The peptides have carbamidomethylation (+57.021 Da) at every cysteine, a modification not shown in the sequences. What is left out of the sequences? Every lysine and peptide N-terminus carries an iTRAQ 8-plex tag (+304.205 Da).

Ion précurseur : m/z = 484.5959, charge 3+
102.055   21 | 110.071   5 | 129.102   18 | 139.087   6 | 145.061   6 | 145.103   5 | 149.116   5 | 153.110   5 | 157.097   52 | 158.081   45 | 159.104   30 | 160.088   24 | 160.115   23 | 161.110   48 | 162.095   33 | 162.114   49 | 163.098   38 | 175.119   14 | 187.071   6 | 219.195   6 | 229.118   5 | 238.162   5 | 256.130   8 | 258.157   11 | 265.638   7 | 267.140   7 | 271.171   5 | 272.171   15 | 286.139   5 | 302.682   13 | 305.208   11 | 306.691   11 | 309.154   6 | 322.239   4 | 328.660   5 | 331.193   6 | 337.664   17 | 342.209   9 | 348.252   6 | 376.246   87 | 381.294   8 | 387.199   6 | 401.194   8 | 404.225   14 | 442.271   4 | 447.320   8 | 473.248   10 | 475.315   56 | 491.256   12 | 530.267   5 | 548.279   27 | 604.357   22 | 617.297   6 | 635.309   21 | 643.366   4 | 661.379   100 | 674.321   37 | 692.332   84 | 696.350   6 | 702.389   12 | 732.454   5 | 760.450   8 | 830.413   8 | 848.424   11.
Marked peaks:
y1 175.119
y4 404.225
y5 491.256
y6 548.279
y7 635.309
y8 692.332
y10 848.424
b1 376.246
b2 475.315
b3 604.357
b4 661.379
b5 760.450
y2-H2O 258.157
y4-NH3 387.199
y5-H2O 473.248
y6-H2O 530.267
y6-H2O 2+ 265.638
y7-H2O 617.297
y7-H2O 2+ 309.154
y8-H2O 674.321
y8-H2O 2+ 337.664
y10-H2O 830.413
b4-H2O 643.366
a1 348.252
a2 447.320
a5 732.454
internal GV-CO 129.102
internal GS 145.061
internal GV 157.097
internal EG 187.071
internal VE 229.118
internal VEG 286.139
immonium E 102.055
Assignment: AVEGVGSGSGATR
Confidence: 99%
Molecular formula: C52[13C]7H102N19[15N]O22 | Theoretical neutral mass: 1450.7683 Da | Mass error: -1.7 ppm | Explained intensity: 61% | Bond coverage: 10 of 12 | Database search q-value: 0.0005 | Protein match: Peptidyl-prolyl cis-trans isomerase (PHATRDRAFT_43152, B7FQT3) | Location: 141-153 | Protein's organism: Phaeodactylum tricornutum | Residues the ladder does not order: G10-T12

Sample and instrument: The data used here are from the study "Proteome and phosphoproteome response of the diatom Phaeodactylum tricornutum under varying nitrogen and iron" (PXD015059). Species sampled: Phaeodactylum tricornutum. Conditions of this sample: material: cells. Digestion was done with trypsin. The mass spectrometer was LTQ Orbitrap Velos.